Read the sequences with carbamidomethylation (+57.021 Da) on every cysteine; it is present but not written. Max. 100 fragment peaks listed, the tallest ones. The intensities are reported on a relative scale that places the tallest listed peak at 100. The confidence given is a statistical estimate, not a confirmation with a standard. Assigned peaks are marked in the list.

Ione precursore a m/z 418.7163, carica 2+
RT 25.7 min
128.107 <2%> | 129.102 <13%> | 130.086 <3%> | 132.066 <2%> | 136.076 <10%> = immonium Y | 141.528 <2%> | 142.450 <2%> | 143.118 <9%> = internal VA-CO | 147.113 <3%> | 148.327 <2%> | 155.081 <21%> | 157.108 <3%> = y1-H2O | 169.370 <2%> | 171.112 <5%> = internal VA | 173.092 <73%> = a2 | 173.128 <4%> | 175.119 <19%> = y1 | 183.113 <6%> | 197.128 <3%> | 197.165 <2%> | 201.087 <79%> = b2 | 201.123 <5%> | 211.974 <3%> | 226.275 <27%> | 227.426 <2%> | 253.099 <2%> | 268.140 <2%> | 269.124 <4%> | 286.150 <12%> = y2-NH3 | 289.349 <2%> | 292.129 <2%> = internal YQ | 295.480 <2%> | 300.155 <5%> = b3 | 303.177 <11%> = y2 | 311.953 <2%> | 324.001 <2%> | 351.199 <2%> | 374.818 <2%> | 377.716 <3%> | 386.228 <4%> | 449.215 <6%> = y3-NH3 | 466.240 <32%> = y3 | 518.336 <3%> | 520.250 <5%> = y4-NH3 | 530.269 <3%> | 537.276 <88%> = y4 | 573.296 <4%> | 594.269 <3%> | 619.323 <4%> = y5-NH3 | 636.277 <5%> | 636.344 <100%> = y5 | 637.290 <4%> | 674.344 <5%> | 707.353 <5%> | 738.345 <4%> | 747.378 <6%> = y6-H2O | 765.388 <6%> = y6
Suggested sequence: AEVAYQR
Estimated probability: 99%
Not ruled out: nothing close
Calculated monoisotopic mass: 835.4188 Da
Bonds covered: 6 of 6

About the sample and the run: Organisms in this study: Synechocystis sp. PCC 6803 and Chlamydomonas reinhardtii. Experimental condition: extract: co-immunoprecipitation eluate, in-gel trypsin digest. The peptides come from proteins digested with trypsin. Fragmented using HCD.